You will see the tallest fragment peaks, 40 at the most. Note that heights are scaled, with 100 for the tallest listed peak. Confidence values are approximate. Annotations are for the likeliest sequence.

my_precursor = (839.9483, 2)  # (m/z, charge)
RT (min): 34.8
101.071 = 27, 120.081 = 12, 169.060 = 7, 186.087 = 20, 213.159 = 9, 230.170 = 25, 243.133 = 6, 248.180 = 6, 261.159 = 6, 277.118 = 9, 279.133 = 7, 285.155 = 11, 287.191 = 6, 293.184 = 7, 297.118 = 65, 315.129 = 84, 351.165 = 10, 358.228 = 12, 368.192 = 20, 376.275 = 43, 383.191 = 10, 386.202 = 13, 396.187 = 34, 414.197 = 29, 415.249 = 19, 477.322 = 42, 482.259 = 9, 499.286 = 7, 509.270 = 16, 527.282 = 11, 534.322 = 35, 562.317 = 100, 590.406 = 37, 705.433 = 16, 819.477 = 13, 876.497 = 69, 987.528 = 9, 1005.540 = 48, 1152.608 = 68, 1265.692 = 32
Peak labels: 376.28 [y1]; 477.32 [y2]; 590.41 [y3]; 705.43 [y4]; 819.48 [y5]; 876.50 [y6]; 1005.54 [y7]; 1152.61 [y8]; 1265.69 [y9]; 315.13 [b3]; 414.20 [b4]; 527.28 [b5]; 987.53 [y7-H2O]; 169.06 [b2-H2O]; 297.12 [b3-H2O]; 396.19 [b4-H2O]; 509.27 [b5-H2O]; 386.20 [a4]; 499.29 [a5]; 186.09 [internal-GQ]; 213.16 [internal-VL]; 261.16 [internal-LF]; 277.12 [internal-FE]; 285.16 [internal-GQV]; 101.07 [Imm-Q]; 120.08 [Imm-F]; 230.17 [tag ion]
Interpretation: EGQVLFEGNDLTK[TMT6plex]
Probability correct: 0.99
Competing matches: none found
PTMs: a TMT 6/10/11-plex tag on K13
Formula: C71[13C]4H120N17[15N]O25
Monoisotopic mass: 1677.8777 Da
Precursor error: +2.6 ppm
Share of listed intensity explained: 75%
Bond coverage: 10 of 12
Taxon: Oceanidesulfovibrio marinus
Measured neutral mass: 1677.882 Da
Order not shown by the fragments: E1-Q3

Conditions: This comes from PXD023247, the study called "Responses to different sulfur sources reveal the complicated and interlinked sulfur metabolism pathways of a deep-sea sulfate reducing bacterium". Sample species: Oceanidesulfovibrio marinus. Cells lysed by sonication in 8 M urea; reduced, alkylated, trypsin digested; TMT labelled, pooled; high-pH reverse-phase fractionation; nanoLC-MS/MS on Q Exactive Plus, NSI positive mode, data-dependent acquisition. Sample details: run type: fraction series; strain: CS1; material: cells. The protease here was trypsin. Fragmentation was carried out by HCD, with Q Exactive Plus as the instrument.